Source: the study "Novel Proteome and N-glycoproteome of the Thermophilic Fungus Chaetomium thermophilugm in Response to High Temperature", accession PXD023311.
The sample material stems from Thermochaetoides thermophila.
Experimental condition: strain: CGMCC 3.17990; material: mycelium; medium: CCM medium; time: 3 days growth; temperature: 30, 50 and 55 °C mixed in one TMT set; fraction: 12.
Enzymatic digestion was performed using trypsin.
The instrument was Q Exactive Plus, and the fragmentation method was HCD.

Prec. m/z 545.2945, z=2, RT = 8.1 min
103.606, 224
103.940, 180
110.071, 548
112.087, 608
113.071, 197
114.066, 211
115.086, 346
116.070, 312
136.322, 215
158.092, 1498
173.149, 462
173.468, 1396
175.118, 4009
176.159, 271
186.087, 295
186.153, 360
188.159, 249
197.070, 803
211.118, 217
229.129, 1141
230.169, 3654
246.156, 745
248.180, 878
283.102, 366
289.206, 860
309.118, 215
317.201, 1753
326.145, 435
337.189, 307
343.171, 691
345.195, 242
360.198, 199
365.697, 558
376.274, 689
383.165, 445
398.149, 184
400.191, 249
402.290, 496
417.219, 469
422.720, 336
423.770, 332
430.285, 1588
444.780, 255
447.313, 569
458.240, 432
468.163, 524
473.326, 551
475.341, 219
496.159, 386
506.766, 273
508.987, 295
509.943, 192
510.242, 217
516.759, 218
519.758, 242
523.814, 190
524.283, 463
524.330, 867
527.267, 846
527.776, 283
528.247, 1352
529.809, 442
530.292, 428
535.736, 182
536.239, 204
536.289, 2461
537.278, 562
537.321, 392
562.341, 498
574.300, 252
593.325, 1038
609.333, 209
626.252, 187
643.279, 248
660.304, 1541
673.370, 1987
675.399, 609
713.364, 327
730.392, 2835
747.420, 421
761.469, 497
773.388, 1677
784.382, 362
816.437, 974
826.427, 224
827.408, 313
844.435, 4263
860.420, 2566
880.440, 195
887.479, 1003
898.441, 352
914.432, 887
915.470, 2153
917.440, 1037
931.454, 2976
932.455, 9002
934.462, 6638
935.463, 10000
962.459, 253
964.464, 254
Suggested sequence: [+229.1629]-SLDQGNAR
How sure: near certain
Molecular formula: C41[13C]4H77N14[15N]O16; Intensity explained: 40%; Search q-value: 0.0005; Organism: Chaetomium thermophilum; Measured neutral mass: 1088.574 Da
Assigned peaks: 175.118 y(1) +R, 246.156 y(2) +A, 360.198 y(3) +N, 417.219 y(4) +G, 660.304 y(6) +DQ, 773.388 y(7) +L, 317.201 b(1) +[+229.1629]-S, 430.285 b(2) +L, 673.370 b(4) +DQ, 730.392 b(5) +G, 844.435 b(6) +N, 915.470 b(7) +A, 158.092 y(1)-NH3, 229.129 y(2)-NH3, 343.171 y(3)-NH3, 400.191 y(4)-NH3, 528.247 y(5)-NH3, 643.279 y(6)-NH3, 713.364 b(5)-NH3, 826.427 b(6)-H2O, 827.408 b(6)-NH3, 898.441 b(7)-NH3, 289.206 a(1), 402.290 a(2), 816.437 a(6), 887.479 a(7), 536.289 precursor-H2O++, 112.087 imm. R-NH3, 230.169 intact tag